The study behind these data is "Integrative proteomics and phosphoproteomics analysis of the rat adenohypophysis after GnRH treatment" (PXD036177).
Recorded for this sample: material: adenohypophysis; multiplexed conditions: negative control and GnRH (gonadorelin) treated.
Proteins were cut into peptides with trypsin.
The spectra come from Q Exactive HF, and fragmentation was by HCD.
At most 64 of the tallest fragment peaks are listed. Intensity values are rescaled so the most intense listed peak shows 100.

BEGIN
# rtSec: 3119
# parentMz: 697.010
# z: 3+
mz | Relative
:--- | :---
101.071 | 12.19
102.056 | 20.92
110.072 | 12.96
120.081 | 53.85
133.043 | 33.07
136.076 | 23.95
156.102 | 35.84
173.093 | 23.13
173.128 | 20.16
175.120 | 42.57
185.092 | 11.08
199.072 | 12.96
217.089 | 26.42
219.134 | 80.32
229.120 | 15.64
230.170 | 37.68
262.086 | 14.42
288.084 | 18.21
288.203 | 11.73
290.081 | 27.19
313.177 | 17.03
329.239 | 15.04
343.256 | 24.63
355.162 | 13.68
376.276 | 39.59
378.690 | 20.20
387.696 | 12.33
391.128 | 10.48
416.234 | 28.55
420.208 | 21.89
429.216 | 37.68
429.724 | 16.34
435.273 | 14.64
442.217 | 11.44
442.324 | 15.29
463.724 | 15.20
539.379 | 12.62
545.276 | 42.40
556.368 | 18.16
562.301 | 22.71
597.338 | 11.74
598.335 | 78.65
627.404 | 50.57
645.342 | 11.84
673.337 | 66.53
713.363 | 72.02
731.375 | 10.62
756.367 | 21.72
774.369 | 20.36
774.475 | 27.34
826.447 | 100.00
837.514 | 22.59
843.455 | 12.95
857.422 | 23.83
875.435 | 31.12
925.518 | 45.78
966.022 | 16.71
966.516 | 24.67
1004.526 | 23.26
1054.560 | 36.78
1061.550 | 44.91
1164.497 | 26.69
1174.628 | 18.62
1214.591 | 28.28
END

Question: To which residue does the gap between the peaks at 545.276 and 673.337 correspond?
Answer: The gap is 128.061, which matches glutamine (Q), residue mass 128.059.

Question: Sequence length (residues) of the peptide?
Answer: The peptide has 15 residues.

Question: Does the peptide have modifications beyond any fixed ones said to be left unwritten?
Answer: Yes, record a TMT 6/10/11-plex tag on the N-terminus and carbamidomethylation on C7.

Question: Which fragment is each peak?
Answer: imm Q = 101.071, imm E = 102.056, imm F = 120.081, imm C(cam) = 133.043, imm Y = 136.076, y1 = 175.120, int(EV) = 229.120, intact tag = 230.170, int(TC[+57.0215]) = 262.086, y2 = 288.203, int(C[+57.0215]E) = 290.081, int(TC[+57.0215]E) = 391.128, b2 = 416.234, y3 = 435.273, b3 = 545.276, y4 = 598.335, a4 = 645.342, b4 = 673.337, y5 = 713.363, b5-H2O = 756.367, y6 = 826.447, b6-H2O = 857.422, b6 = 875.435, y7 = 925.518, y8 = 1054.560, b8 = 1164.497, y9 = 1214.591

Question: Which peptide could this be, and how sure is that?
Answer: [+229.1629]-ADEQTTC[+57.0215]EVLDYFLR (high)

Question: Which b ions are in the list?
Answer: b2, b3, b4, b6 and b8.

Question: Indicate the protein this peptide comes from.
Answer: Integrator complex subunit 1 (Ints1, F1M8D7), residues 992 to 1006; it is shared, with other genes numbering 1.